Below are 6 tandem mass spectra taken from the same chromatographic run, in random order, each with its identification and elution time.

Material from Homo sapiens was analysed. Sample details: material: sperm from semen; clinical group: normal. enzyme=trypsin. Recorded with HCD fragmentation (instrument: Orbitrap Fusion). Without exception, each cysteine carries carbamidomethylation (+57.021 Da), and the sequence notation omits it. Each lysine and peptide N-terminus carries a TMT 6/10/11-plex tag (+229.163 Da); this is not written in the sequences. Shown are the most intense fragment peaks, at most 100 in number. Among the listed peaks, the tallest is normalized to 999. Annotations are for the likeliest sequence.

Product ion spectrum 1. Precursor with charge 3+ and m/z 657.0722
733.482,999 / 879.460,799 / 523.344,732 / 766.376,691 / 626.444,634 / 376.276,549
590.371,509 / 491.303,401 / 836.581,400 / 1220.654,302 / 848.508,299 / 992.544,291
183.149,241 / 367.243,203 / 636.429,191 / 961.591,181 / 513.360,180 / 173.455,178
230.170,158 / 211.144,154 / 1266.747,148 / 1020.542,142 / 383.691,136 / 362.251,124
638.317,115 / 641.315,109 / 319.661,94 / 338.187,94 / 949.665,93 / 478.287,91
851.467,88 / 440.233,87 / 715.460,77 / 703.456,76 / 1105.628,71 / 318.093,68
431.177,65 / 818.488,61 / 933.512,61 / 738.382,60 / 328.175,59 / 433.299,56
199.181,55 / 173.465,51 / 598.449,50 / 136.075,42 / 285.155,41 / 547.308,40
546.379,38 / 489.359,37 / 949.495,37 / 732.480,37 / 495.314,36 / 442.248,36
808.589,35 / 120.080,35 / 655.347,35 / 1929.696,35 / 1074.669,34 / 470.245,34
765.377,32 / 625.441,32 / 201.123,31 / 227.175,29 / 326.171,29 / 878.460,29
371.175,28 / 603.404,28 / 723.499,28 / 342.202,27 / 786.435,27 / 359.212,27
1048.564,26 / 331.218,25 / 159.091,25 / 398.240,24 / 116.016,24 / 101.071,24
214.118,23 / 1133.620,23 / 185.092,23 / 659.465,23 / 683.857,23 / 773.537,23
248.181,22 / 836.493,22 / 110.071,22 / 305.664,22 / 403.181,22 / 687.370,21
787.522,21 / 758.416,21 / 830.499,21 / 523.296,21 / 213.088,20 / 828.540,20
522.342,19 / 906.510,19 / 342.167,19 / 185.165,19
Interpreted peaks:
376.276 y1
491.303 y2
590.371 y3
703.456 y4
818.488 y5
933.512 y6
1020.542 y7
1133.620 y8
513.360 b3
626.444 b4
723.499 b5
836.581 b6
949.665 b7
1266.747 b10
598.449 a4
808.589 a6
318.093 internal-SDD
431.177 internal-ISDD
641.315 internal-PLISDD
230.170 tag ion
Ranking:
- LGLIPLISDDIVDK [very high, 99%]
RT: 36.4 min

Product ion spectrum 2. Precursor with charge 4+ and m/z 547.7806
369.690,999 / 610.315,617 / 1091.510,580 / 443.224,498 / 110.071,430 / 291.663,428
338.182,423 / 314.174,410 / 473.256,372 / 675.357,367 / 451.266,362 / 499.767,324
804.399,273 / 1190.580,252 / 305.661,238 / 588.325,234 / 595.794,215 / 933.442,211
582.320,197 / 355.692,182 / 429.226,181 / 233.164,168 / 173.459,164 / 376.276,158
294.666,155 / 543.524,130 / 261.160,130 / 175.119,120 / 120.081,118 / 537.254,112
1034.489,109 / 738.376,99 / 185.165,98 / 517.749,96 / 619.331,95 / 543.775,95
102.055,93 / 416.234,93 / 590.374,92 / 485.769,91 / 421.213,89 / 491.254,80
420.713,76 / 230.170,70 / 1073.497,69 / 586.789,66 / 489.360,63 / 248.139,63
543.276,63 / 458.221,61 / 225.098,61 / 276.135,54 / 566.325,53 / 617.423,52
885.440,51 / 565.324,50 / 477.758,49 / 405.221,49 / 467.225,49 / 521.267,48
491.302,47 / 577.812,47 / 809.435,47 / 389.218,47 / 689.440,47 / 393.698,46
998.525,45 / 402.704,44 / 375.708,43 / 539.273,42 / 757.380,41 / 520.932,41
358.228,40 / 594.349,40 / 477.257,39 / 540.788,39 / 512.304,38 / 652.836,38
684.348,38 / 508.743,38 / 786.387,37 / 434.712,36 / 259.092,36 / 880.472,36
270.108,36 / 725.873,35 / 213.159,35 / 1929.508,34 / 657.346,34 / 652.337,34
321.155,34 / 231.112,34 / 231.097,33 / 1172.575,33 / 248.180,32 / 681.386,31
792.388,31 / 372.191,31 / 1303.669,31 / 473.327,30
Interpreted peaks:
175.119 y1
338.182 y2
451.266 y3
588.325 y4
294.666 y4(2+)
675.357 y5
804.399 y6
402.704 y6(2+)
933.442 y7
467.225 y7(2+)
1034.489 y8
517.749 y8(2+)
1091.510 y9
1190.580 y10
595.794 y10(2+)
1303.669 y11
652.337 y11(2+)
725.873 y12(2+)
416.234 b2
473.256 b3
610.315 b4
305.661 b4(2+)
738.376 b5
369.690 b5(2+)
885.440 b6
443.224 b6(2+)
998.525 b7
499.767 b7(2+)
577.812 b9(2+)
757.380 b12(2+)
321.155 y2-NH3
657.346 y5-H2O
786.387 y6-H2O
393.698 y6-H2O(2+)
458.221 y7-H2O(2+)
508.743 y8-H2O(2+)
1073.497 y9-H2O
537.254 y9-H2O(2+)
1172.575 y10-H2O
586.789 y10-H2O(2+)
434.712 b6-NH3(2+)
491.254 b7-NH3(2+)
540.788 b8-NH3(2+)
619.331 b10-H2O(2+)
684.348 b11-NH3(2+)
792.388 b13-NH3(2+)
582.320 a4
543.276 precursor-H2O(4+)
543.524 precursor-NH3(4+)
185.165 internal-LV-CO
213.159 internal-LV
225.098 internal-SH
231.097 internal-TE
233.164 internal-FL-CO
248.139 internal-QF-CO
259.092 internal-EE
261.160 internal-FL
276.135 internal-QF
389.218 internal-QFL
102.055 imm E
110.071 imm H
120.081 imm F
230.170 tag ion
543.775 precursor-NH3(4+)+i
652.836 y11(2+)+i
Ranking:
- GEGHQFLVGTEESHIYR [very high, 99%]
RT: 19.1 min

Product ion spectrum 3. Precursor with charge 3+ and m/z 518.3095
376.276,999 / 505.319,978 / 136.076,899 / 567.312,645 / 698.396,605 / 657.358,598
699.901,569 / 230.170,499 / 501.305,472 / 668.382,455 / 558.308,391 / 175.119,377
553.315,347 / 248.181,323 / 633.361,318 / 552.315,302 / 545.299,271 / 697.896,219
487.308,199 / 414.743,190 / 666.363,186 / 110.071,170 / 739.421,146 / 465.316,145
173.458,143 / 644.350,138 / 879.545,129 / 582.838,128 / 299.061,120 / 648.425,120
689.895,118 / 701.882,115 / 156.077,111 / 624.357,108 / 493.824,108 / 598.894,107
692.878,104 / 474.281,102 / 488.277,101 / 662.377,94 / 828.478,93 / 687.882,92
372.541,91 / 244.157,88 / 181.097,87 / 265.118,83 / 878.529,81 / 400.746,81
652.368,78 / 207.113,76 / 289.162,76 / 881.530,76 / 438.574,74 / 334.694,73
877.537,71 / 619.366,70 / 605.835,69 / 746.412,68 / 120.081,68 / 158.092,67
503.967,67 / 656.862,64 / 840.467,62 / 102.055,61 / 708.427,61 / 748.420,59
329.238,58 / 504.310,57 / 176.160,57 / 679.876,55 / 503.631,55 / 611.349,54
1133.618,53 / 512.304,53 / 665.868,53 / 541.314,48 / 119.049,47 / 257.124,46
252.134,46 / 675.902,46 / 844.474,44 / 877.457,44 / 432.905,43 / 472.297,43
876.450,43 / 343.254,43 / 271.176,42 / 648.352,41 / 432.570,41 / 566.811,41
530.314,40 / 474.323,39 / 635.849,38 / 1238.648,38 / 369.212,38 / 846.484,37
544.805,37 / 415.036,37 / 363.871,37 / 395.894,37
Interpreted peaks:
175.119 y1
552.315 y4
541.314 y7(2+)
605.835 y8(2+)
343.254 b1
472.297 b2
501.305 b5(2+)
582.838 b6(2+)
633.361 b7(2+)
158.092 y1-NH3
271.176 y2-NH3
624.357 b7-H2O(2+)
512.304 precursor-H2O(3+)
102.055 imm E
136.076 imm Y
230.170 tag ion
Ranking:
- LEKGDYTIR [very high, 98%]
RT: 19.7 min

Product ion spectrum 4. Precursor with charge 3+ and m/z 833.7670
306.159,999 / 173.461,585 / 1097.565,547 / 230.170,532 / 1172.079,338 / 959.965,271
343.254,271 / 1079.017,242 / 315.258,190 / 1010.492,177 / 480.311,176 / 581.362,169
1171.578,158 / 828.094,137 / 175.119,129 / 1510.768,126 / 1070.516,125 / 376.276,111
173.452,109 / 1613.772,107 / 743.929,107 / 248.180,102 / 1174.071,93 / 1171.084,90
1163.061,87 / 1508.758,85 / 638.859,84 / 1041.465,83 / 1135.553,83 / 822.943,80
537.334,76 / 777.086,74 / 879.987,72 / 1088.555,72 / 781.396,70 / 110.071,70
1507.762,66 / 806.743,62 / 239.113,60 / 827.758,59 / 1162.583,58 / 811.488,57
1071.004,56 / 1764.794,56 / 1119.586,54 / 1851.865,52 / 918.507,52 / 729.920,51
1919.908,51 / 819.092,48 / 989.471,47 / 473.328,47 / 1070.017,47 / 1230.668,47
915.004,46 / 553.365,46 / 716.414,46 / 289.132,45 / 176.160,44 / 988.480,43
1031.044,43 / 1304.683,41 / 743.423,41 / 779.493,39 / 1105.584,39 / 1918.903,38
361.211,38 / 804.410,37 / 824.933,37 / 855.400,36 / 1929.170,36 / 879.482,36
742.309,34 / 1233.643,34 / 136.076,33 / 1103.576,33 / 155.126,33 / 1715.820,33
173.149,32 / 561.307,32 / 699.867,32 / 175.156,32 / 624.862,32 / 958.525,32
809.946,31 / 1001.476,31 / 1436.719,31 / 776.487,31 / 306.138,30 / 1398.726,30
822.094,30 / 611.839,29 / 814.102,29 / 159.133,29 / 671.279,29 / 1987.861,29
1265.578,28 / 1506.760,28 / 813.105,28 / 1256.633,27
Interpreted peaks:
175.119 y1
306.159 y2
671.279 y5
742.309 y6
855.400 y7
1041.465 y9
1398.726 y10
699.867 y10(2+)
781.396 y11(2+)
1918.903 y14
959.965 y14(2+)
1010.492 y15(2+)
1079.017 y16(2+)
343.254 b1
480.311 b2
581.362 b3
729.920 b8(2+)
822.943 b10(2+)
879.482 b11(2+)
915.004 b12(2+)
958.525 b13(2+)
1097.565 b15(2+)
289.132 y2-NH3
1001.476 y15-H2O(2+)
1070.017 y16-H2O(2+)
1070.516 y16-NH3(2+)
1031.044 b14-H2O(2+)
1088.555 b15-H2O(2+)
315.258 a1
553.365 a3
827.758 precursor-H2O(3+)
828.094 precursor-NH3(3+)
239.113 internal-HT
110.071 imm H
136.076 imm Y
230.170 tag ion
879.987 b11(2+)+i
1919.908 y14+i
Ranking:
- IHTPMEYKGELASYDMR [very high, 99%]
RT: 24.6 min

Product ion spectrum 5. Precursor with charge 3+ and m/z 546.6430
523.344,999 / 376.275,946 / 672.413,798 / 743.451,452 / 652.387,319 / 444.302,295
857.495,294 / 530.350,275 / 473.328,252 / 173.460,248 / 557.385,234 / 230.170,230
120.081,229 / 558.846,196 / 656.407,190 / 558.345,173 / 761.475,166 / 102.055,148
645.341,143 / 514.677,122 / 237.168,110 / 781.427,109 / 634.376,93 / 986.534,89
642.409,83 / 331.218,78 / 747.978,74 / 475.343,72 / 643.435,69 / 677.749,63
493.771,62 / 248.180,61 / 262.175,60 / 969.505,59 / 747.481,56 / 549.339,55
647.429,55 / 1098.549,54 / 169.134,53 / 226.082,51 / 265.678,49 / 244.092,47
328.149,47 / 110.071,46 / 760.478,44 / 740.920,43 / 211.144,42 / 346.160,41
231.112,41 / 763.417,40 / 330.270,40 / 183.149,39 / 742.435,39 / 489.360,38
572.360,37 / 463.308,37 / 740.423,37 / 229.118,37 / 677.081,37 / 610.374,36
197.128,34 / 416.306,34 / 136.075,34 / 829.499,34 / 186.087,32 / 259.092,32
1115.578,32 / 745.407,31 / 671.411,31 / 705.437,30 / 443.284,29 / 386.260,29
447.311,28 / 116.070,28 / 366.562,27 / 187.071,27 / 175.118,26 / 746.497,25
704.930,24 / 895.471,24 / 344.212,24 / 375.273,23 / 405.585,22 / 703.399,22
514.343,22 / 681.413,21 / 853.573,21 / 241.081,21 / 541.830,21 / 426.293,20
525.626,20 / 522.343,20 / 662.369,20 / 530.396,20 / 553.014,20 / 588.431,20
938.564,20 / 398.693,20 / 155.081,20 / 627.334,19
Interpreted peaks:
376.275 y1
523.344 y2
262.175 y2(2+)
652.387 y3
781.427 y4
895.471 y5
331.218 b1
444.302 b2
557.385 b3
672.413 b4
743.451 b5
857.495 b6
986.534 b7
1115.578 b8
634.376 y3-H2O
763.417 y4-H2O
426.293 b2-H2O
969.505 b7-NH3
1098.549 b8-NH3
416.306 a2
829.499 a6
186.087 internal-AN
187.071 internal-DA
226.082 internal-NE-H2O
229.118 internal-LD
241.081 internal-EE-H2O
244.092 internal-NE
259.092 internal-EE
102.055 imm E
120.081 imm F
230.170 tag ion
Ranking:
- TILDANEEFK [very high, 99%]
RT: 26.1 min

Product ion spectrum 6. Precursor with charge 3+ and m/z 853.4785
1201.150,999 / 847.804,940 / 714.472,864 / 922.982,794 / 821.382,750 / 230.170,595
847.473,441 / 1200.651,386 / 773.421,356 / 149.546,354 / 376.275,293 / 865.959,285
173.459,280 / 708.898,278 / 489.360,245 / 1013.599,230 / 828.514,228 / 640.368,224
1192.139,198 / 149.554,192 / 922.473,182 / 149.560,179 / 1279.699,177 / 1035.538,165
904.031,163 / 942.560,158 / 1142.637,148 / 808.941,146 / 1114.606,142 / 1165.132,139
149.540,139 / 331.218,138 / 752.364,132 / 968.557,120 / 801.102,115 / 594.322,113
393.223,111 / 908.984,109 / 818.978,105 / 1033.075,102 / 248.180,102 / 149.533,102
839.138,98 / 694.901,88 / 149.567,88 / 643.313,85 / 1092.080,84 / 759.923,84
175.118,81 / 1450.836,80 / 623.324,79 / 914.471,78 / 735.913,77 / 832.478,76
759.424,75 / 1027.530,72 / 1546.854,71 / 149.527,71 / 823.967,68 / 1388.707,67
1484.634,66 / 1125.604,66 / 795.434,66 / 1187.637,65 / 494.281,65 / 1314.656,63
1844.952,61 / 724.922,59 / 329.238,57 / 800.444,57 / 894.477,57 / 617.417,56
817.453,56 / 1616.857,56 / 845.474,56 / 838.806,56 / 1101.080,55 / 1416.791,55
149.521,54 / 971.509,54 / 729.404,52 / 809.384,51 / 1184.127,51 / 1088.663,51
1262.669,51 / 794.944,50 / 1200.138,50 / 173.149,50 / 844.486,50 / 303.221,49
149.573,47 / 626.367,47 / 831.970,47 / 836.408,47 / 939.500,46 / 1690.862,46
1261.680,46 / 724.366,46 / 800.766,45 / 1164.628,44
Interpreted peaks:
376.275 y1
489.360 y2
617.417 y3
714.472 y4
828.514 y5
942.560 y6
1013.599 y7
1142.637 y8
1279.699 y9
818.978 y10(2+)
904.031 y12(2+)
968.557 y13(2+)
1033.075 y14(2+)
1114.606 y15(2+)
331.218 b1
494.281 b2
623.324 b3
752.364 b4
809.384 b5
922.473 b6
640.368 b7(2+)
1416.791 b8
708.898 b8(2+)
773.421 b9(2+)
1616.857 b10
808.941 b10(2+)
865.959 b11(2+)
1844.952 b12
922.982 b12(2+)
971.509 b13(2+)
1035.538 b14(2+)
1092.080 b15(2+)
1125.604 y8-NH3
1261.680 y9-H2O
1262.669 y9-NH3
914.471 b12-NH3(2+)
303.221 a1
894.477 a6
847.473 precursor-H2O(3+)
847.804 precursor-NH3(3+)
230.170 tag ion
Ranking:
- TYEEGLKHEANNPQLK [very high, 99%]
RT: 19.0 min